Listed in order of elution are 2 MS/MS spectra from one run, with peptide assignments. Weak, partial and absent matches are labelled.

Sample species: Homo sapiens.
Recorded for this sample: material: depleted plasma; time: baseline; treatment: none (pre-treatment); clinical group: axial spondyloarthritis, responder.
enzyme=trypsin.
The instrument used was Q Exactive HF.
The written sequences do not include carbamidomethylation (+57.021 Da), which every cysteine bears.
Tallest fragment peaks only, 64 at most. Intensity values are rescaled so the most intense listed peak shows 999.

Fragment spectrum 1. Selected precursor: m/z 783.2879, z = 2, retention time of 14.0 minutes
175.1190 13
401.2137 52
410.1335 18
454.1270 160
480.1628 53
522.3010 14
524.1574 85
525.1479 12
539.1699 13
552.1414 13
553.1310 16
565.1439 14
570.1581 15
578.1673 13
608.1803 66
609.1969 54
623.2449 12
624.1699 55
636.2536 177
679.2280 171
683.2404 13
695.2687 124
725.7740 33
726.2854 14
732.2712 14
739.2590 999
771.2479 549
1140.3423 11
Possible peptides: unidentified
Neutral mass: 1564.561 Da

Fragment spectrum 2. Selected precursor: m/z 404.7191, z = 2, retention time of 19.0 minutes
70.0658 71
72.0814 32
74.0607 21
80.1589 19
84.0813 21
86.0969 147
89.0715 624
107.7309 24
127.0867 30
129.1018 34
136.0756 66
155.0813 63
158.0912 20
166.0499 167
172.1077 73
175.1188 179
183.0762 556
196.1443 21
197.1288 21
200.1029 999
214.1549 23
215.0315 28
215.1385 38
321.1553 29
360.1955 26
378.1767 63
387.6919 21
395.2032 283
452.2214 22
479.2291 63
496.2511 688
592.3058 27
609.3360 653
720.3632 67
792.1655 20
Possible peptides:
1) AQITGYR (confidence 75%)
Neutral mass: 807.424 Da
Fragment assignments: 200.1029 b2+; 496.2511 y4+; 609.3360 y5+; 183.0762 b2-NH3+; 395.2032 y3+; 175.1188 y1+; 86.0969 L/I immonium; 172.1077 a2+; 720.3632 y6-NH3+; 136.0756 Y immonium; 479.2291 y4-NH3+; 378.1767 y3-NH3+; 215.1385 int IT; 321.1553 y2-NH3+; 592.3058 y5-NH3+; 360.1955 y6-H2O++; 197.1288 int IT-H2O; 74.0607 T immonium; 158.0912 y1-NH3+